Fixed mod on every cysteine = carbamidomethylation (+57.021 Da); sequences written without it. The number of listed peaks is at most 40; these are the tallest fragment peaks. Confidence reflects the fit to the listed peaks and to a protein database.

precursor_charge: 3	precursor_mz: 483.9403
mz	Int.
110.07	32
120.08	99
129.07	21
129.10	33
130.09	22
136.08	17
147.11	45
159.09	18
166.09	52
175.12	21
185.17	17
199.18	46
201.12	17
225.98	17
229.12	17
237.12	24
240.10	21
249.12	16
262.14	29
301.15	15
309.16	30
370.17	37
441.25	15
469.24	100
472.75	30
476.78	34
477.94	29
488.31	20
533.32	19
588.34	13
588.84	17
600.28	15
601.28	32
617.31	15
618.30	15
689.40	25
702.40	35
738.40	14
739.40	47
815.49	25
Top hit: QQQLHIVDLLDK (0.99)
PTMs: none | Molecular formula: C64H108N18O20 | Theoretical neutral mass: 1448.7987 Da | Mass error: +0.2 ppm | Explained intensity: 42% | Backbone bonds with an ion: 8 of 11 | Measured neutral mass: 1448.799 Da | Residues the ladder does not order: V7-D8
Peak annotations: 147.11 is y1 | 262.14 is y2 | 488.31 is y4 | 702.40 is y6 | 815.49 is y7 | 476.78 is y8^2 | 533.32 is y9^2 | 441.25 is y11^3 | 129.10 is y1-H2O | 130.09 is y1-NH3 | 588.34 is y10-H2O^2 | 588.84 is y10-NH3^2 | 240.10 is b2-NH3 | 617.31 is b5-H2O | 618.30 is b5-NH3 | 309.16 is b5-H2O^2 | 472.75 is b8-H2O^2 | 477.94 is precursor-H2O^3 | 110.07 is H immonium

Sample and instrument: The origin of the sample is Scophthalmus maximus. Conditions of this sample: material: liver lipid droplets; time: 48 hours post-injection; treatment: PBS injection (control). Proteolysis was carried out with trypsin. Precursors were fragmented using HCD; instrument: Q Exactive HF.